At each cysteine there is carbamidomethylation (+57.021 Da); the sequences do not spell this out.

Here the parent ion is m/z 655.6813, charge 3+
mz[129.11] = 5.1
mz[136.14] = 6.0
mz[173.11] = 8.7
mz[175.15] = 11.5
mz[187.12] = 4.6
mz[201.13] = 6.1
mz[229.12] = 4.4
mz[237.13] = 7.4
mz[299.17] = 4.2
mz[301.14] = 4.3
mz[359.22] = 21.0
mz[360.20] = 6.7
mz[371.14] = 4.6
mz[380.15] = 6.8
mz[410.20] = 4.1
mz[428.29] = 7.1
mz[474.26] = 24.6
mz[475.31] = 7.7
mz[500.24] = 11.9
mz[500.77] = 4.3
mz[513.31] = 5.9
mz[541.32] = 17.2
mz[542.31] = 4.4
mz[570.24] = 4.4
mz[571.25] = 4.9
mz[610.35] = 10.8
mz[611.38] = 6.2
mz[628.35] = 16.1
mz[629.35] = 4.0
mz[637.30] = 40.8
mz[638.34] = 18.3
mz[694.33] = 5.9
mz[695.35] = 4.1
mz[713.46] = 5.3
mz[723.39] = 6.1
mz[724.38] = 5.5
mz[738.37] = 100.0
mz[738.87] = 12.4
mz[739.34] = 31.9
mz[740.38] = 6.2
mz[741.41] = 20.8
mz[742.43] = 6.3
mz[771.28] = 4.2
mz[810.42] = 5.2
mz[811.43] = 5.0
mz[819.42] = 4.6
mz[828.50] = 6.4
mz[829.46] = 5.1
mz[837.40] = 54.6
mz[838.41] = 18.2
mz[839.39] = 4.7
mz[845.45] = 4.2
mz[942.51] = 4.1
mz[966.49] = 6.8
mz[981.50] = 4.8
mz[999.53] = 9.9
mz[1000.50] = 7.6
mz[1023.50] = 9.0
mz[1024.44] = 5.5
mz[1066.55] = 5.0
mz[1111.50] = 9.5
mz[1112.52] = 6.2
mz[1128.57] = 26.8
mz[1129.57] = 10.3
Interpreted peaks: 136.14 Y immonium; 175.15 y1; 229.12 y2-NH3; 299.17 b3; 359.22 y3; 360.20 y3 iso1; 410.20 b4-H2O; 428.29 b4; 474.26 y4; 475.31 y4 iso1; 500.24 b10++; 513.31 a5; 541.32 b5; 542.31 b5 iso1; 610.35 b6-H2O; 628.35 b6; 629.35 b6 iso1; 637.30 y5; 638.34 y5 iso1; 723.39 b7-H2O; 738.37 y6; 741.41 b7; 742.43 b7 iso1; 810.42 b8-H2O; 819.42 y7-H2O; 828.50 b8; 837.40 y7; 838.41 y7 iso1; 942.51 b9; 966.49 y8; 981.50 b10-H2O; 999.53 b10; 1000.50 b10 iso1; 1023.50 y9; 1024.44 y9 iso1; 1111.50 b11-NH3; 1112.52 b11-NH3 iso1; 1128.57 b11; 1129.57 b11 iso1
Best match: KGIEISISNGEVTYDLAR
Confidence in the match: secure
Error: +0.3 ppm
Share of listed intensity explained: 77%
Cleavages seen: 14 of 17
Species: Trichodesmium erythraeum
Neutral mass: 1964.022 Da

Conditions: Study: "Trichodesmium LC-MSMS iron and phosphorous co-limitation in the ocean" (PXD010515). The sample comes from Trichodesmium erythraeum IMS101. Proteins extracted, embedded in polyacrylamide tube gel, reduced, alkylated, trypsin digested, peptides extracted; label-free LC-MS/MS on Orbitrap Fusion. Enzyme used for proteolysis: trypsin. MS instrument: Orbitrap Fusion. Low-resolution MS/MS; allow 0.5 m/z on fragment masses.